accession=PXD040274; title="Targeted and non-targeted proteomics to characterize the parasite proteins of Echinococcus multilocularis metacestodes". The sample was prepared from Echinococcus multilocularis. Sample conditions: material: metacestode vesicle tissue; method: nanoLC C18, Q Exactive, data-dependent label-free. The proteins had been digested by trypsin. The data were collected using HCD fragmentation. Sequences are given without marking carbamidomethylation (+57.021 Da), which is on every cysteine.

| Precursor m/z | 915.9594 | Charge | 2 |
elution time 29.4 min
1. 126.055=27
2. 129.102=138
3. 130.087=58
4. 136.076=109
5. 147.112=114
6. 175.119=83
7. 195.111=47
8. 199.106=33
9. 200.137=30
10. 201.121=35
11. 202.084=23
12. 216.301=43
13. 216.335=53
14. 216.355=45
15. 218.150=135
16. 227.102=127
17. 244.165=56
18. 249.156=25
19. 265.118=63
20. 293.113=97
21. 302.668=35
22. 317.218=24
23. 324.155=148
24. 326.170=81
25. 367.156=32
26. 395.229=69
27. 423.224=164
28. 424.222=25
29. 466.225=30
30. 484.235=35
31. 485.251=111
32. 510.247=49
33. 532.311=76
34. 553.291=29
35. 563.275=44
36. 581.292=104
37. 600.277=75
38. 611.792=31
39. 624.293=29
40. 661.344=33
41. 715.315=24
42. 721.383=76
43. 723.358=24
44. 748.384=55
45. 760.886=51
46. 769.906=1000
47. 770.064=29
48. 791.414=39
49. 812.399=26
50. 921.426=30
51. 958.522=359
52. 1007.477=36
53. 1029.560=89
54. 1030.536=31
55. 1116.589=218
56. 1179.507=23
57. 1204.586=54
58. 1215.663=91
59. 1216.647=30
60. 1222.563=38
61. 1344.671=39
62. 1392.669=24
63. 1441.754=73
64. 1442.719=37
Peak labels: 147.112 is y1 +K, 218.150 is y2 +A, 317.218 is y3 +V, 532.311 is y6 +GGT, 748.384 is y8 +SE, 958.522 is y10 +PL, 1029.560 is y11 +A, 1116.589 is y12 +S, 1215.663 is y13 +V, 1441.754 is y15 +PE, 721.383 is y15^2, 769.906 is y16^2 +P, 293.113 is b2 +YE, 129.102 is y1-18, 130.087 is y1-17, 201.121 is y2-17, 265.118 is a2, 199.106 is int. EP-28, 227.102 is int. EP, 324.155 is int. EPP, 326.170 is int. PEV, 423.224 is int. PPEV, 581.292 is int. PPEVSA, 136.076 is immonium Y
Putative IDs:
1. YEPPEVSAPLSEGGTVAK	0.99
Chemical formula: C81H127N19O29
Calculated monoisotopic mass: 1829.9047 Da
Cleavages seen: 11 of 17
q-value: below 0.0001
Protein match: Phosphatidylinositol 4-kinase type 2 (EmuJ_000947300, A0A068YHH4)
Residues: 77-94
Organism: Echinococcus multilocularis
Residues the ladder does not order: Y1-E2, P4-E5, P9-L10, S11-E12, G13-T15